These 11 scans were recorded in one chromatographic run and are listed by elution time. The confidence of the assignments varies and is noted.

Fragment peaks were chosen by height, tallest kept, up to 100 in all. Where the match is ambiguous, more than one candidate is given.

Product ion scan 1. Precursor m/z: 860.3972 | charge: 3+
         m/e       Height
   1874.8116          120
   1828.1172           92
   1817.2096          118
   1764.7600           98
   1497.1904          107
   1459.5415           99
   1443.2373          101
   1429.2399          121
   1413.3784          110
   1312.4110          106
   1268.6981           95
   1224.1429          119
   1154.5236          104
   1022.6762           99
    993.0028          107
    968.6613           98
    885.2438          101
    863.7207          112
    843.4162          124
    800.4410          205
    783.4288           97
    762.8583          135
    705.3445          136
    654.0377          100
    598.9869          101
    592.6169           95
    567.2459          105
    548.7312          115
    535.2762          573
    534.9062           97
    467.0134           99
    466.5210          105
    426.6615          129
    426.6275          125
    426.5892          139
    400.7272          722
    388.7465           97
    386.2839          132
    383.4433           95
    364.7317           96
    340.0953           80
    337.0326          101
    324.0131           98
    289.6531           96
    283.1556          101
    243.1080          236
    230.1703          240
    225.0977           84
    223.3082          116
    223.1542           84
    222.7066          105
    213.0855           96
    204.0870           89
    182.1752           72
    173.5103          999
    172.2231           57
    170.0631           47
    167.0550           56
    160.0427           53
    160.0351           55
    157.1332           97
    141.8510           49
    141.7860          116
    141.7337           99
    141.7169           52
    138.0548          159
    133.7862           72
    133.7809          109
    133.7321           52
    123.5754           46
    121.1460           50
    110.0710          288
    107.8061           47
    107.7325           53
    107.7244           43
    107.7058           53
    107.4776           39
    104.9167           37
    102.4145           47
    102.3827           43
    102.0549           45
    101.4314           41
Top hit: [+229.1629]-LREGDGPDGPADDGAGAQADLEHS, tentative
Marked peaks:
m/z 102.0549: Imm-E
m/z 110.0710: Imm-H
m/z 225.0977: y2-H2O+
m/z 230.1703: intact tag
m/z 243.1080: y2+
m/z 400.7272: b5++
m/z 535.2762: b8++
m/z 705.3445: b12++
m/z 762.8583: b13++
m/z 800.4410: b5+

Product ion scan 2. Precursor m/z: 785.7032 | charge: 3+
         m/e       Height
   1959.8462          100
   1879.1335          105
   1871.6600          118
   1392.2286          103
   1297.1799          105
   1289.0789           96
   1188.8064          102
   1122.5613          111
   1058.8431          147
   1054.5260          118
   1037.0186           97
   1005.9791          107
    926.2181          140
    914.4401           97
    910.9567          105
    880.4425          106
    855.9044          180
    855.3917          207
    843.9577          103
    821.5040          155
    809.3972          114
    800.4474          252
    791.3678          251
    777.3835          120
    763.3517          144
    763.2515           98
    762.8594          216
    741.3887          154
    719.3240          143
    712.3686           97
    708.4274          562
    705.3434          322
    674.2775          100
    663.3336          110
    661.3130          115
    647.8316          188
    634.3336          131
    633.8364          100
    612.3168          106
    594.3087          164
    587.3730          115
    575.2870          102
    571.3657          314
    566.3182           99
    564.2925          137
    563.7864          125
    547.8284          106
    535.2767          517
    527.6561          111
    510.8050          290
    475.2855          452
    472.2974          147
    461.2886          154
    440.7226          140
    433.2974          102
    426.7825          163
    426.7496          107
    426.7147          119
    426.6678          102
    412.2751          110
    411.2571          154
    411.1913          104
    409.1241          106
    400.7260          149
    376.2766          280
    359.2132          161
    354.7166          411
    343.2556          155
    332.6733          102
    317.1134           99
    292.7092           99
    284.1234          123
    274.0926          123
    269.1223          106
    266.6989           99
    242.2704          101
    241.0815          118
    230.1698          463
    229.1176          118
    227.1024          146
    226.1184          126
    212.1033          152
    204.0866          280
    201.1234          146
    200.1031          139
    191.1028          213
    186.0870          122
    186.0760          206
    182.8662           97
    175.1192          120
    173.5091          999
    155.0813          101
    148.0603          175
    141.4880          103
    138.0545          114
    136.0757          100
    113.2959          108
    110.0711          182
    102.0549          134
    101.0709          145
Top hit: [+229.1629]-LREGDGPDGPADDGAGAQADLE, firm
Explained intensity: 22%
Bonds covered: 11 of 21
Source protein: Pro-opiomelanocortin (POMC, P01189)
Residues: 185-206
Cleavage: one end was not made by the enzyme
Marked peaks:
m/z 101.0709: Imm-Q
m/z 102.0549: Imm-E
m/z 148.0603: y1+
m/z 230.1698: intact tag
m/z 343.2556: b1+
m/z 400.7260: b5++
m/z 535.2767: b8++
m/z 563.7864: b9++
m/z 564.2925: b9++ iso1
m/z 612.3168: b10++
m/z 647.8316: b11++
m/z 705.3434: b12++
m/z 762.8594: b13++
m/z 791.3678: b14++
m/z 800.4474: b5+
m/z 855.3917: b16++

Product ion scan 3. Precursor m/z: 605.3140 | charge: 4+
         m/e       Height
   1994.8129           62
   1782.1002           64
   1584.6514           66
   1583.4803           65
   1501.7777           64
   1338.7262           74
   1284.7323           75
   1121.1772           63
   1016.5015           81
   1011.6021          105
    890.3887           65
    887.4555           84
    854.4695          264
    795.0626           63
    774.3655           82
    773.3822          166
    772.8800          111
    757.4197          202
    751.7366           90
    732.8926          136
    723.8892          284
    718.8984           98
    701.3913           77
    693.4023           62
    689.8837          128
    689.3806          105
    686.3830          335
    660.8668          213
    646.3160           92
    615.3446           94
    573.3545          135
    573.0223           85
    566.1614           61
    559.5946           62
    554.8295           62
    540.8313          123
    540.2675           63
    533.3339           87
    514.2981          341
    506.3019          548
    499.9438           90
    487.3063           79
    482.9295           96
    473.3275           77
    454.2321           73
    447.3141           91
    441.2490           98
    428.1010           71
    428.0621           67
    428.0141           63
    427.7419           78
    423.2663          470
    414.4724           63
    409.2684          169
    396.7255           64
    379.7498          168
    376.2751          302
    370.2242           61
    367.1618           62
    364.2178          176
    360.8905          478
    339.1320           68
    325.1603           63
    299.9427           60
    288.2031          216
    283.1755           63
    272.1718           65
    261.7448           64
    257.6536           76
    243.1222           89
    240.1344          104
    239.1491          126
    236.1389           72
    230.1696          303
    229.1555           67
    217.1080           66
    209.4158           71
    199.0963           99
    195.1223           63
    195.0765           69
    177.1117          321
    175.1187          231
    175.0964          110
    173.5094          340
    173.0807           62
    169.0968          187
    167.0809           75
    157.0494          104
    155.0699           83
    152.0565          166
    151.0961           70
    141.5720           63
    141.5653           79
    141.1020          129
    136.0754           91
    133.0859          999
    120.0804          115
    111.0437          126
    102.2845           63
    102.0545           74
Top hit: [+229.1629]-GNK[+229.1629]SPS[+79.9663]PPDGSPAATPEIR via the M+2 peak, good
Explained intensity: 35%
Bonds covered: 9 of 18
Source protein: Myc box-dependent-interacting protein 1 (BIN1, O00499)
Residues: 293-311
Marked peaks:
m/z 102.0545: Imm-E
m/z 175.1187: y1+
m/z 230.1696: intact tag
m/z 240.1344: int PAA
m/z 257.6536: y4++
m/z 288.2031: y2+
m/z 367.1618: int PPDG
m/z 379.7498: b3++
m/z 423.2663: b4++
m/z 427.7419: y8++
m/z 506.3019: b6-H3PO4++
m/z 514.2981: y4+
m/z 554.8295: b7-H3PO4++
m/z 615.3446: y5+
m/z 660.8668: b9-H3PO4++
m/z 686.3830: y6+
m/z 689.3806: b10-H3PO4++
m/z 689.8837: b10-H3PO4++ iso1
m/z 732.8926: b11-H3PO4++
m/z 757.4197: y7+
m/z 772.8800: b11-H2O++
m/z 773.3822: b11-H2O++ iso1
m/z 854.4695: y8+
m/z 1011.6021: b6-H3PO4+

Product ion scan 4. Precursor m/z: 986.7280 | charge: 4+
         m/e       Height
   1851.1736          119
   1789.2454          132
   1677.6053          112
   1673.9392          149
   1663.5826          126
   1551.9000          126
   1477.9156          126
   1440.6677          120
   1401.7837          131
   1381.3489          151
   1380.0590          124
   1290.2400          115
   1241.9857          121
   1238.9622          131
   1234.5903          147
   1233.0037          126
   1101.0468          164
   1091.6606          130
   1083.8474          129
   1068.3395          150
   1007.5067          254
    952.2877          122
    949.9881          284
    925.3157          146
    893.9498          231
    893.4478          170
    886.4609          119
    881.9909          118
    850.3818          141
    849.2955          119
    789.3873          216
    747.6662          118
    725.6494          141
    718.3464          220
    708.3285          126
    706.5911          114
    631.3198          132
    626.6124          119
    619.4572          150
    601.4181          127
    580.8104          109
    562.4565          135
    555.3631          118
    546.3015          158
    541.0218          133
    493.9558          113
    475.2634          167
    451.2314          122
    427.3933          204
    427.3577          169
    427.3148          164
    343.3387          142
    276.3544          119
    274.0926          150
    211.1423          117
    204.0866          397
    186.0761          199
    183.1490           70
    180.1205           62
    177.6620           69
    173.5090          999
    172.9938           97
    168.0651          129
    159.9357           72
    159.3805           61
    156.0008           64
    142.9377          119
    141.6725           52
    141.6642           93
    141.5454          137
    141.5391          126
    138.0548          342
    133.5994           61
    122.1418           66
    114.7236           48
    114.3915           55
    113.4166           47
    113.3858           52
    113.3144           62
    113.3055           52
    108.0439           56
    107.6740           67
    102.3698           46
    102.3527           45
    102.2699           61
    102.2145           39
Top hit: [+229.1629]-EIQQELSSGRNEGQLN[+0.9840]GETNTPIEGNQAGDAAASAR via the M+1 peak, tentative
Marked peaks:
m/z 475.2634: y5+
m/z 546.3015: y6+
m/z 718.3464: y8+
m/z 789.3873: y9+
m/z 893.4478: b14++
m/z 893.9498: b14++ iso1
m/z 949.9881: b15++
m/z 1007.5067: b16++

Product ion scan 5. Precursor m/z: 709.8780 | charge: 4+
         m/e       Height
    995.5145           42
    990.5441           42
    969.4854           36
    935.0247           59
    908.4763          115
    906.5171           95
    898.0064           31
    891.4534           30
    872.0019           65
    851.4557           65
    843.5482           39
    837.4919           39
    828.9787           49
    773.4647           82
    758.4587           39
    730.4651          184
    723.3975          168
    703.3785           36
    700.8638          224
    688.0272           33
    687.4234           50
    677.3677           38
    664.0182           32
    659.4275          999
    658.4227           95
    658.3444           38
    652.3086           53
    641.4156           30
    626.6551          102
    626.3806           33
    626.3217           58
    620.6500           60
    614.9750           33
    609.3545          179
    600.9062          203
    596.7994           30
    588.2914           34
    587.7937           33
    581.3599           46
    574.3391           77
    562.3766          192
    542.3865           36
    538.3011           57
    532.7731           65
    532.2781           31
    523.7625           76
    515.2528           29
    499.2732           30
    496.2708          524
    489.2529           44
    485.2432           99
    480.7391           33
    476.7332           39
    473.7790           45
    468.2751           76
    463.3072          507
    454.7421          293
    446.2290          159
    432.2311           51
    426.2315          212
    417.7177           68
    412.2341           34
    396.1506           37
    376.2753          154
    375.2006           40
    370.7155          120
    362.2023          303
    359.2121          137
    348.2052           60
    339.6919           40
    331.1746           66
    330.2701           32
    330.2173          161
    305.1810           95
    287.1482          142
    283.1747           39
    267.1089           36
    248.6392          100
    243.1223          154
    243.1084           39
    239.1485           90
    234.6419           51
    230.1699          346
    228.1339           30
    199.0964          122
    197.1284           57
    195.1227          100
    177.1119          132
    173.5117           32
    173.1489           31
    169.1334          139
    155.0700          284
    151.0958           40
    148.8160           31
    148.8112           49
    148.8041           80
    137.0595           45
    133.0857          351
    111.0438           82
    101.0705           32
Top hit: [+229.1629]-EHLNQGSS[+79.9663]QETDK[+229.1629]LAPVSK[+229.1629] via the M+1 peak, fair; or [+229.1629]-EHLNQGS[+79.9663]SQETDK[+229.1629]LAPVSK[+229.1629] via the M+1 peak, speculative
The peaks do not settle the modification site.
Source protein: Secretogranin-2 (SCG2, P13521)
Residues: 549-567
Marked peaks for the leading candidate:
m/z 101.0705: Imm-Q
m/z 169.1334: int PV-CO
m/z 197.1284: int PV
m/z 228.1339: int LN
m/z 230.1699: intact tag
m/z 243.1084: int NQ
m/z 248.6392: b2++
m/z 305.1810: b3++
m/z 330.2173: y4++
m/z 359.2121: b1+
m/z 362.2023: b4++
m/z 376.2753: y1+
m/z 417.7177: b5-NH3++
m/z 426.2315: b5++
m/z 446.2290: b6-NH3++
m/z 454.7421: b6++
m/z 463.3072: y2+
m/z 468.2751: a2+
m/z 489.2529: b7-H2O++
m/z 496.2708: b2+
m/z 532.7731: b8-H3PO4++
m/z 542.3865: int K[+229.1629]LA
m/z 562.3766: y3+
m/z 574.3391: int TDK[+229.1629]
m/z 581.3599: a3+
m/z 596.7994: b9-H3PO4++
m/z 600.9062: y7++
m/z 609.3545: b3+
m/z 641.4156: y4-H2O+
m/z 658.4227: y8++
m/z 659.4275: y4+
m/z 687.4234: int TDK[+229.1629]L
m/z 703.3785: int ETDK[+229.1629]
m/z 723.3975: b4+
m/z 730.4651: y5+
m/z 773.4647: y10++
m/z 828.9787: y11-NH3++
m/z 837.4919: y11++
m/z 843.5482: y6+
m/z 851.4557: b5+
m/z 872.0019: y12-H3PO4++
m/z 891.4534: b6-NH3+
m/z 908.4763: b6+
m/z 995.5145: b7+

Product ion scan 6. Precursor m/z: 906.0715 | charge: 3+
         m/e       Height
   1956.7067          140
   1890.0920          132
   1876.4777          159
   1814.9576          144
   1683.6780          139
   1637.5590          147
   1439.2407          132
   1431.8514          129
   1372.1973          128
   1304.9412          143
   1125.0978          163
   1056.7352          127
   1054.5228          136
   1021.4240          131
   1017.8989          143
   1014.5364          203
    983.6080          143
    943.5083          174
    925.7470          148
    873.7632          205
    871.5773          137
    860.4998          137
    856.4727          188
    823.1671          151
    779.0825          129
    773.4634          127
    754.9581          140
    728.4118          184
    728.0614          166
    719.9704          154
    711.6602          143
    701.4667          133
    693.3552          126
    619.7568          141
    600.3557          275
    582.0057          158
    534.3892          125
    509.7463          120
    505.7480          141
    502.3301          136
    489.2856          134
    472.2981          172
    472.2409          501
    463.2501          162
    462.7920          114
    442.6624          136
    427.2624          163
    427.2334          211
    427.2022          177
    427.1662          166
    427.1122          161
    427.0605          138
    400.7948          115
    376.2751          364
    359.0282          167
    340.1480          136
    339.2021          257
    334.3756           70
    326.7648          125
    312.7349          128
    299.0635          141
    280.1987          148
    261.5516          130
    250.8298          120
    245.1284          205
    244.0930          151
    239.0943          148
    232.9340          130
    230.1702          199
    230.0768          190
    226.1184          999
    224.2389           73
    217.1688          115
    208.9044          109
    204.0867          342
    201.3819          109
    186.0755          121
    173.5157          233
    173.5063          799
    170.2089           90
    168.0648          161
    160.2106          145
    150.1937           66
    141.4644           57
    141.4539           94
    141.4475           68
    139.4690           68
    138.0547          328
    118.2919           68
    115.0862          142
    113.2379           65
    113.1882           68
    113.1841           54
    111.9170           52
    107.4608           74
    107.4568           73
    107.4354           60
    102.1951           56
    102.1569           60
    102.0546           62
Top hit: [+229.1629]-LEQQQSAGGDAEGGGDDGDEVPQID, good
Explained intensity: 13%
Bonds covered: 7 of 24
Source protein: Cytoskeleton-associated protein 5 (CKAP5, Q14008)
Residues: 242-266
Cleavage: one end was not made by the enzyme
Marked peaks:
m/z 102.0546: Imm-E
m/z 230.1702: intact tag
m/z 472.2409: y4+
m/z 472.2981: b2+
m/z 600.3557: b3+
m/z 728.4118: b4+
m/z 856.4727: b5+
m/z 943.5083: b6+
m/z 1014.5364: b7+
m/z 1054.5228: b8-NH3+

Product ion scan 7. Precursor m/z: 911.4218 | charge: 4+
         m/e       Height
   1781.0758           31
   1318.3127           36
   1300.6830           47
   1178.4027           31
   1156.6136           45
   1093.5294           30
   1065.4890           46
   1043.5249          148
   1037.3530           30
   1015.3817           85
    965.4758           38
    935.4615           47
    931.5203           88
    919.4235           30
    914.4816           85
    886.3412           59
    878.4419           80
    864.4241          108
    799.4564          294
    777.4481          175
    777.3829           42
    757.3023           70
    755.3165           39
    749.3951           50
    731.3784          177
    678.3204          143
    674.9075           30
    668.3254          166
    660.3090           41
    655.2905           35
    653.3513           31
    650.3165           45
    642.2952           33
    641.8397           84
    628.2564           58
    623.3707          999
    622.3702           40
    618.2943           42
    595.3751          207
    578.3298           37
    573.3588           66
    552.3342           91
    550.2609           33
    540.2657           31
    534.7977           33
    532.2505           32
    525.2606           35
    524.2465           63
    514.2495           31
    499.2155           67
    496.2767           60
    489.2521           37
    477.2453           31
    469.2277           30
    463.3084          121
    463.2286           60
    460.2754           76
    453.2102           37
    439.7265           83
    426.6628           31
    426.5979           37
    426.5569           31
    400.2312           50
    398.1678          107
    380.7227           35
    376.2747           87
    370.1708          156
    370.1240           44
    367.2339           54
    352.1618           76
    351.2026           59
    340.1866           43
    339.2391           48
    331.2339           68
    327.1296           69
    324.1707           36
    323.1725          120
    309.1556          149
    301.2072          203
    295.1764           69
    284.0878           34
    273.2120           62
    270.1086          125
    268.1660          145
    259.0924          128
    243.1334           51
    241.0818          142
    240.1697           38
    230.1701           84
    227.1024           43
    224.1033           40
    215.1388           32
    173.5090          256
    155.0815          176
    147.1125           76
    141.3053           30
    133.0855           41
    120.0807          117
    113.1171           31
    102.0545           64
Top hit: [+229.1629]-GSDELFSTC[+57.0215]VTNGPFIM[+15.9949]SSNSASAAN[+0.9840]GNDSK[+229.1629] via the M+2 peak, good
Explained intensity: 14%
Bonds covered: 12 of 30
Source protein: Polypyrimidine tract-binding protein 1 (PTBP1, P26599)
Residues: 15-45
Marked peaks:
m/z 102.0545: Imm-E
m/z 120.0807: Imm-F
m/z 230.1701: intact tag
m/z 376.2747: y1+
m/z 463.3084: y2+
m/z 489.2521: b3+
m/z 578.3298: y3+
m/z 618.2943: b4+
m/z 731.3784: b5+
m/z 749.3951: y5+
m/z 864.4241: y6+
m/z 878.4419: b6+
m/z 935.4615: y7+
m/z 965.4758: b7+
m/z 1093.5294: y9+

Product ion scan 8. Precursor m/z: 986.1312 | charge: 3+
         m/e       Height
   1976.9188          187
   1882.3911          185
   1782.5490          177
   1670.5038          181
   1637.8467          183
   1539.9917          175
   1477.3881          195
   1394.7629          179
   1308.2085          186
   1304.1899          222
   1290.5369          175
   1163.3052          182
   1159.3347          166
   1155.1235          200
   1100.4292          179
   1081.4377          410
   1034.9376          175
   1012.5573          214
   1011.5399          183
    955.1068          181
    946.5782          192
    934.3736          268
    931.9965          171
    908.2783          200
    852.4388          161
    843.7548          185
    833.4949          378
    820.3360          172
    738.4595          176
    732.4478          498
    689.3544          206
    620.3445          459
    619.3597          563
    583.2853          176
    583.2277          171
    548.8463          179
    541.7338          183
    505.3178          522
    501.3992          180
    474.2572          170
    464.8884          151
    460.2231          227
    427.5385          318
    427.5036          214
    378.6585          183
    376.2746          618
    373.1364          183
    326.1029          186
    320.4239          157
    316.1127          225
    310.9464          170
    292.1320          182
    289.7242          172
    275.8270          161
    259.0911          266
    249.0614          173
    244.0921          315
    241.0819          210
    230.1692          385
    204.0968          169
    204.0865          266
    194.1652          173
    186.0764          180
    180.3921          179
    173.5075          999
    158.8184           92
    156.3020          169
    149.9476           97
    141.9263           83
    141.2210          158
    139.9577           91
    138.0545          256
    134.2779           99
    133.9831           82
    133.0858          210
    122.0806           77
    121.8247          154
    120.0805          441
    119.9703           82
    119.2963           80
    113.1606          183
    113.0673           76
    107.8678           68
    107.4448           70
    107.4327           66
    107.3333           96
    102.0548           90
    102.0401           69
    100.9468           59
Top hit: [+229.1629]-DN[+0.9840]MNDNFLEGEEENELTLNEK[+229.1629], good
Explained intensity: 28%
Bonds covered: 10 of 20
Source protein: Secretogranin-1 (CHGB, P05060)
Residues: 540-560
Marked peaks:
m/z 102.0548: Imm-E
m/z 120.0805: Imm-F
m/z 230.1692: intact tag
m/z 316.1127: int EGE
m/z 373.1364: int EEN
m/z 376.2746: y1+
m/z 460.2231: b2+
m/z 505.3178: y2+
m/z 619.3597: y3+
m/z 732.4478: y4+
m/z 820.3360: b5+
m/z 833.4949: y5+
m/z 934.3736: b6+
m/z 946.5782: y6+
m/z 1081.4377: b7+

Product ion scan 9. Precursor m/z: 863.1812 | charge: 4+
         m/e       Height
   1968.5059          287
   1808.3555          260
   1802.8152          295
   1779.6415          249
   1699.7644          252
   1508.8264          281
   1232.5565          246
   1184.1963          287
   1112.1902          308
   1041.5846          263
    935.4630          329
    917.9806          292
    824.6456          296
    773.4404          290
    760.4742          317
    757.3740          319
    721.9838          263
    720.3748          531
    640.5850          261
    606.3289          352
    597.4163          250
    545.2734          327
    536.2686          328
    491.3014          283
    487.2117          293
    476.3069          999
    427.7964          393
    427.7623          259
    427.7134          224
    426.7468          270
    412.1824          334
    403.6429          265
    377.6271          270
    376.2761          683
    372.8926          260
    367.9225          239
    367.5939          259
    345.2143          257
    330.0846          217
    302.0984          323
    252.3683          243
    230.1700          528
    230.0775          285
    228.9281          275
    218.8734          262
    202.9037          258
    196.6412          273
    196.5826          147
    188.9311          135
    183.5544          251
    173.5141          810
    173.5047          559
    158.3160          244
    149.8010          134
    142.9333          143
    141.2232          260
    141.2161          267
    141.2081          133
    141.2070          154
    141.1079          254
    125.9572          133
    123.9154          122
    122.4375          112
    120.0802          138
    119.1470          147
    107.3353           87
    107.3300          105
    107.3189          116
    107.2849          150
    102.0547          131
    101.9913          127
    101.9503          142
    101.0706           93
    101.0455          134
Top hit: [+229.1629]-FVPAENDSILM[+15.9949]NPAQDGEVQLSQNDDK[+229.1629] via the M+1 peak, fair; or [+229.1629]-FVPAENDSILMNP[+15.9949]AQDGEVQLSQNDDK[+229.1629] via the M+1 peak, speculative
The peaks do not settle the modification site.
Source protein: TP53-binding protein 1 (TP53BP1, Q12888)
Residues: 559-585
Marked peaks for the leading candidate:
m/z 101.0706: Imm-Q
m/z 102.0547: Imm-E
m/z 120.0802: Imm-F
m/z 230.1700: intact tag
m/z 376.2761: y1+
m/z 476.3069: b2+
m/z 491.3014: y2+
m/z 606.3289: y3+
m/z 720.3748: y4+
m/z 773.4404: b5+
m/z 935.4630: y6+

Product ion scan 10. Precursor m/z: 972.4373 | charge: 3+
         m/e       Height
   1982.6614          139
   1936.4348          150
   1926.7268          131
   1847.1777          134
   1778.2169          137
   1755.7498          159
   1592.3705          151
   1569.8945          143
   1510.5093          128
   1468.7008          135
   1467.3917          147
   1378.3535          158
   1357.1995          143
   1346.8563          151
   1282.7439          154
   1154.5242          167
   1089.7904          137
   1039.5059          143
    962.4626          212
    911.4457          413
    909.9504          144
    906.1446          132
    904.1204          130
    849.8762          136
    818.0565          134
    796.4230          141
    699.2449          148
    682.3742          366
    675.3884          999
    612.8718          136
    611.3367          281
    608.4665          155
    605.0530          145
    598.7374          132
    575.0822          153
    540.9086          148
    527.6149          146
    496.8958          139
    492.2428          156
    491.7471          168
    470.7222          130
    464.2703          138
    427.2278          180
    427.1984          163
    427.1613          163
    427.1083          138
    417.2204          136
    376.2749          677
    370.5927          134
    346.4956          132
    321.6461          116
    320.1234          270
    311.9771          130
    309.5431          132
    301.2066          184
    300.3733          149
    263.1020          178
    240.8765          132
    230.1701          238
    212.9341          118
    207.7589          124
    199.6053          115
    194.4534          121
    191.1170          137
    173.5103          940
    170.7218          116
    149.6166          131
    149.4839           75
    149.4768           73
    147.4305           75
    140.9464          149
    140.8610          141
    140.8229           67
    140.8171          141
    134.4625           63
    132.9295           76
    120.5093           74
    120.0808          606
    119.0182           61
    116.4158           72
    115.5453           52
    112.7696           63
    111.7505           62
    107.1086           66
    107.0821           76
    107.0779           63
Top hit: [+229.1629]-AYFAGGDAGDAFDGFDFGDDPSDK[+229.1629], good
Explained intensity: 33%
Bonds covered: 11 of 23
Source protein: Fibrinogen gamma chain (FGG, P02679)
Residues: 305-328
Cleavage: one end was not made by the enzyme
Marked peaks:
m/z 120.0808: Imm-F
m/z 230.1701: intact tag
m/z 301.2066: b1+
m/z 320.1234: int FDG
m/z 376.2749: y1+
m/z 464.2703: b2+
m/z 611.3367: b3+
m/z 675.3884: y4+
m/z 682.3742: b4+
m/z 796.4230: b6+
m/z 911.4457: b7+
m/z 962.4626: y7+
m/z 1039.5059: b9+
m/z 1154.5242: b10+

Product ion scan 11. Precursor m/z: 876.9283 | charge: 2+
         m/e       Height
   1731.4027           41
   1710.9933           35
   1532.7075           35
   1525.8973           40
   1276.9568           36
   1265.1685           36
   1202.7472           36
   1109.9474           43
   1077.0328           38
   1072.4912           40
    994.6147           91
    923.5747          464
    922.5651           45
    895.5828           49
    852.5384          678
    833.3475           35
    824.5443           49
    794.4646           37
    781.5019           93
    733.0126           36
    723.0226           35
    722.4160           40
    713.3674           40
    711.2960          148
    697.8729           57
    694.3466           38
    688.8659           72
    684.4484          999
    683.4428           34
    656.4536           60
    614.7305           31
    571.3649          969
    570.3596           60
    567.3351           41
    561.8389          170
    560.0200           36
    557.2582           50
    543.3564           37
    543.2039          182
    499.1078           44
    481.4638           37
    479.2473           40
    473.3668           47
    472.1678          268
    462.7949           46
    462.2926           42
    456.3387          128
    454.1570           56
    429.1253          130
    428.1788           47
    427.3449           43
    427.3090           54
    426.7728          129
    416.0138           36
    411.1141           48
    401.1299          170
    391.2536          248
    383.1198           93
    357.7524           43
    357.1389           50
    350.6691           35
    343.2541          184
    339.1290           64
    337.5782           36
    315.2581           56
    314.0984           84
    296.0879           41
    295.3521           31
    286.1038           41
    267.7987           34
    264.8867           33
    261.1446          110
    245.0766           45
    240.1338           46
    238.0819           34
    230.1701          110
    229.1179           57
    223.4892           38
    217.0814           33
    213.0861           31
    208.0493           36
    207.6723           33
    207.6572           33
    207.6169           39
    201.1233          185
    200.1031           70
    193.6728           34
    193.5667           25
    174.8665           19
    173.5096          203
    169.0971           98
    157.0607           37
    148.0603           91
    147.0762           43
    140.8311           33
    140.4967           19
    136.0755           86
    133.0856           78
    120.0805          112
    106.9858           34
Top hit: [+229.1629]-LLDLPAAASS[+79.9663]EDIE, tentative; or [+229.1629]-LLDLPAAAS[+79.9663]SEDIE, tentative
The peaks do not settle the modification site.
Source protein: Galanin peptides (GAL, P22466)
Residues: 108-121
Marked peaks for the leading candidate:
m/z 148.0603: y1+
m/z 169.0971: int PA
m/z 201.1233: int LD-CO
m/z 217.0814: int ED-CO
m/z 229.1179: int LD
m/z 230.1701: intact tag
m/z 240.1338: int PAA
m/z 245.0766: int ED
m/z 261.1446: y2+
m/z 315.2581: a1+
m/z 343.2541: b1+
m/z 456.3387: b2+
m/z 499.1078: int SS[+79.9663]ED
m/z 571.3649: b3+
m/z 656.4536: a4+
m/z 684.4484: b4+
m/z 781.5019: b5+
m/z 824.5443: a6+
m/z 852.5384: b6+
m/z 895.5828: a7+
m/z 923.5747: b7+
m/z 994.6147: b8+

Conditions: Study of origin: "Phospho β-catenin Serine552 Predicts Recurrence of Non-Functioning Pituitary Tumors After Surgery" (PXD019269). The sample analysed here came from Homo sapiens. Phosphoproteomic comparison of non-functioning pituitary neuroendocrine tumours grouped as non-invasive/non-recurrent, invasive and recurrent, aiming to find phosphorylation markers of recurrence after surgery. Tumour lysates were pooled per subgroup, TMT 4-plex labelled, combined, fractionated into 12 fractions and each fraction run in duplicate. The sample: material: pituitary tumour tissue; clinical group: non-functioning pituitary tumour; extract: TiO2 phosphopeptide enrichment; tmt channels: non-invasive/non-recurrent (126), invasive (127, 129), recurrent (130); fraction: bRPLC fraction 3. Proteins were subjected to digestion with trypsin. Acquired on LTQ Orbitrap with HCD.